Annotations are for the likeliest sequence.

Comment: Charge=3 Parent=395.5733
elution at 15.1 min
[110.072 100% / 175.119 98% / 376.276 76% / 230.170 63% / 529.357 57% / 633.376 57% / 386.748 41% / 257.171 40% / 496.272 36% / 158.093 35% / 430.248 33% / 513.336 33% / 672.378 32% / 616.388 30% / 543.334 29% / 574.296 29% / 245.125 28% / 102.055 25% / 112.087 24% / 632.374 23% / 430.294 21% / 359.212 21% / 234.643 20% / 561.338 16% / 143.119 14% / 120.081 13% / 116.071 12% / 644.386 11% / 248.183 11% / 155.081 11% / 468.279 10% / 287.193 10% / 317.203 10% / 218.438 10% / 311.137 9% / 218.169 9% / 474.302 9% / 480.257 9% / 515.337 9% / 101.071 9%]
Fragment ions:
y1	175.12
y3	468.28
y3^2	234.64
b1	317.20
b2	430.29
b3	561.34
b4^2	359.21
y1-NH3	158.09
immonium H	110.07
immonium R-NH3	112.09
intact tag	230.17
Leading candidate: [TMT6plex]-SLMRRHR [strong, 90%]
Mods: a TMT 6/10/11-plex tag on the N-terminus
Cleavages seen: 5 of 6
Taxon: Rattus norvegicus
Measured neutral mass: 1183.698 Da
Residues whose order the peaks leave open: R5-H6

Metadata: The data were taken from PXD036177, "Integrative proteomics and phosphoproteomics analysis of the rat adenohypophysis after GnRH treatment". Origin (species): Rattus norvegicus. The sample: material: adenohypophysis; multiplexed conditions: negative control and GnRH (gonadorelin) treated. Proteolysis: trypsin. Data were collected with HCD fragmentation on Q Exactive HF.